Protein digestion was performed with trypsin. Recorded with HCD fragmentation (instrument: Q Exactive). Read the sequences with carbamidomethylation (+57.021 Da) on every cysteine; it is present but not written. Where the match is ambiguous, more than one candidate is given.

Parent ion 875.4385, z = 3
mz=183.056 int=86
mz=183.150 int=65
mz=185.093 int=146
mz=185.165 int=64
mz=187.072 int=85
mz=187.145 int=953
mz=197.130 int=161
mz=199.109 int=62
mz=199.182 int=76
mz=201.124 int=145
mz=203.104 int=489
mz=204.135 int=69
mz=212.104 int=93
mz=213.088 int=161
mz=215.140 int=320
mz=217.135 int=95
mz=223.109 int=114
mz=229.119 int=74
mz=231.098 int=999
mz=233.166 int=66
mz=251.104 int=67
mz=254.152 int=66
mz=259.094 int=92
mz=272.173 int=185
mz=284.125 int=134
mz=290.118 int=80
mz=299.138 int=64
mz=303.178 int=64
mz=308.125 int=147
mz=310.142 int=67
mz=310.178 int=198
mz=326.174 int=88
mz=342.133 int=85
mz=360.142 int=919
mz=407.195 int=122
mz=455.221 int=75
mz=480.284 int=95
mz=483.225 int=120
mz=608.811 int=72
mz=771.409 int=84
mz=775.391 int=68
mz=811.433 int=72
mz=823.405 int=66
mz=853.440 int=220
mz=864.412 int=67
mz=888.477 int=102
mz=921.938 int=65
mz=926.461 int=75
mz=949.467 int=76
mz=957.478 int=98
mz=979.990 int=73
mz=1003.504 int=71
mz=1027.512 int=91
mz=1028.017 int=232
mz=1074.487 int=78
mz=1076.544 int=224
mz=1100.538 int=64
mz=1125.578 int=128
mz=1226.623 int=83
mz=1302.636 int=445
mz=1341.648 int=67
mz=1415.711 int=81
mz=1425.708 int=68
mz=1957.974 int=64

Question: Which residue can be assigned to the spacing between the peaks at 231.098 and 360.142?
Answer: Between the peaks lies a gap of 129.044, matching glutamate (E), for which the residue mass is 129.043.

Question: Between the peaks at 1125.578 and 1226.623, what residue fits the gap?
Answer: The gap comes to 101.045. The residue that fits is threonine (T), residue mass 101.048.

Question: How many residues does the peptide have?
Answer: Number of residues: 22.

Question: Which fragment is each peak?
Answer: 310.178 = y2 +YK; 480.284 = y4 +AV; 771.409 = y6 +YQ; 957.478 = y7 +W; 1125.578 = y9 +PA; 1226.623 = y10 +T; 1341.648 = y11 +D; 1957.974 = y16; 1028.017 = y17^2 +P; 1076.544 = y18^2 +P; 231.098 = b2 +TE; 360.142 = b3 +E; 213.088 = b2-18; 342.133 = b3-18; 203.104 = a2; 199.109 = internal-TP; 201.124 = internal-DL-28; 229.119 = internal-DL; 259.094 = internal-EE; 310.142 = internal-PPD; 326.174 = internal-PDL; 407.195 = internal-YKD

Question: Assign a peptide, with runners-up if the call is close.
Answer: TEEIPPPDLYKDTPAWYQAVYK
Reliability: 99%